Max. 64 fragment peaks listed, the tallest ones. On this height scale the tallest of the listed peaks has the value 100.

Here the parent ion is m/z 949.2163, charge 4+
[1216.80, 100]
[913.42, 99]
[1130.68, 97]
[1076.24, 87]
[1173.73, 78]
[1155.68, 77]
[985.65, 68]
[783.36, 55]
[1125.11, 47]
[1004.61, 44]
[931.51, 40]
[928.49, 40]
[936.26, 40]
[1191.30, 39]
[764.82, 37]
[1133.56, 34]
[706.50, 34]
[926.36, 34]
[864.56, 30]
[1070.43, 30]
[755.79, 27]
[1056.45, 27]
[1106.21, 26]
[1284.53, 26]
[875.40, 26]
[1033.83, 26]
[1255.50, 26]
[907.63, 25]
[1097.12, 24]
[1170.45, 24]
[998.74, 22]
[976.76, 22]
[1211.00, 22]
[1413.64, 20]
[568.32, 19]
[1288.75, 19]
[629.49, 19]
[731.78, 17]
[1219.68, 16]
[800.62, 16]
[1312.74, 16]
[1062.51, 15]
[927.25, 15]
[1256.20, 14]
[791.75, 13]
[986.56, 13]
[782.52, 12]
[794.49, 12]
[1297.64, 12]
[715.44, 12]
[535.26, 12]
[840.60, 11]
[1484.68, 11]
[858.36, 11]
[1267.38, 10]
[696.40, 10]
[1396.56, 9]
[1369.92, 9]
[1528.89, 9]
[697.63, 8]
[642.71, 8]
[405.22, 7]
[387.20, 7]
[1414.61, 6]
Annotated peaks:
405.22: y3 +EEK
568.32: y4 +Y
696.40: y5 +Q
783.36: y6 +S
1056.45: y8 +LC[+57.0215]
1170.45: y9 +N
1284.53: y10 +N
642.71: y10++
1413.64: y11 +E
1484.68: y12 +A
1133.56: y20++
535.26: b6
858.36: b9 +PLL
629.49: b13++
715.44: b15++ +AT
1528.89: b16 +V
764.82: b16++
800.62: b17++ +A
928.49: b19++ +QK
985.65: b20++ +N
1062.51: b22++ +PG
1106.21: b23++ +S
1155.68: b24++ +V
1191.30: b25++ +A
1255.50: b26++ +E
1312.74: b27++ +N
1369.92: b28++ +N
1004.61: b30+++ +LC[+57.0215]
1076.24: b32+++ +SQ
1130.68: b33+++ +Y
1173.73: b34+++ +E
1216.80: b35+++ +E
387.20: y3-H2O
1396.56: y11-NH3
976.76: b20-H2O++
1097.12: b23-H2O++
840.60: b9-H2O or y23-H2O+++
864.56: b18++ or y15++
1414.61: y11 13C
Sequences that fit:
1. PAAASHPLLLNGDATVAQKNPGSVAENNLC[+57.0215]SQYEEK [99%]
Mods: carbamidomethylation on C30 | Molecular formula: C161H257N47O57S | Intensity explained: 65% | Bond coverage: 21 of 35 | Taxon: Homo sapiens | Cleavage: one end was not made by the enzyme | Order not fixed by the main ion series: P1-H6, P7-L9, L10-D13, A14-T15, Q18-K19, P21-G22, L29-C30

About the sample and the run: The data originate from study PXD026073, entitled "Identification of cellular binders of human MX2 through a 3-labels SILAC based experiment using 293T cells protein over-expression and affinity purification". Source organism: Homo sapiens. Sample details: strain: 293T; material: cell lysate; extract: streptavidin affinity purification. Peptides were generated by digestion with trypsin. What were the spectra measured on? LTQ Orbitrap Velos. MS2 resolution: low (0.5 m/z tolerance).